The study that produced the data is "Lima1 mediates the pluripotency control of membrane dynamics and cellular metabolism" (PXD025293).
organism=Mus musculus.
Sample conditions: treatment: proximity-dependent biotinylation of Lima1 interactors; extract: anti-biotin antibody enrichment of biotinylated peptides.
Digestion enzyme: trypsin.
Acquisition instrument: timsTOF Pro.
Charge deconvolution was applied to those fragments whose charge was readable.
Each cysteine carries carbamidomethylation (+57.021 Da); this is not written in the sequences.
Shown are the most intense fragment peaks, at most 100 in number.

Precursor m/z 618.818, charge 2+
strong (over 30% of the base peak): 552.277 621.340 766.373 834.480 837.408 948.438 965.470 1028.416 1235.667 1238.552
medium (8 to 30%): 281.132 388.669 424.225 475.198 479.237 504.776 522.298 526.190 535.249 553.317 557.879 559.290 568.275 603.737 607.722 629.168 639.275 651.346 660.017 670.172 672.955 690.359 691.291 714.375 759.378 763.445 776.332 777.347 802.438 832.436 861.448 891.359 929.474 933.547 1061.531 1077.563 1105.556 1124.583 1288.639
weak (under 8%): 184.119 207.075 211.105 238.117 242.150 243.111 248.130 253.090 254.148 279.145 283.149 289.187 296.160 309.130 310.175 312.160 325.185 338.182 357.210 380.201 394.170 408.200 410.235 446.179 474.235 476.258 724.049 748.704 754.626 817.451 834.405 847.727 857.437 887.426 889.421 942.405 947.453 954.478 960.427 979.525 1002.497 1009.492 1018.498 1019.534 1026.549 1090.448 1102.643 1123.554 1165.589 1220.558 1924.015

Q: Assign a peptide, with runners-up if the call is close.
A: {"ASLQADVQNYK": 0.99}

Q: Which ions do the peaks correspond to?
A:
254.148,b3-H2O
310.175,y2
424.225,y3
474.235,y8-H2O 2+
535.249,y4-NH3
552.277,y4
568.275,b6-H2O
651.346,y5
766.373,y6
837.408,y7
947.453,y8-H2O
948.438,y8-NH3
965.470,y8
1061.531,y9-NH3
1165.589,y10

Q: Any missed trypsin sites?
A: There are none.

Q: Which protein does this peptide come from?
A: Kinetochore protein NDC80 homolog (Ndc80, Q9D0F1), residues 301 to 311.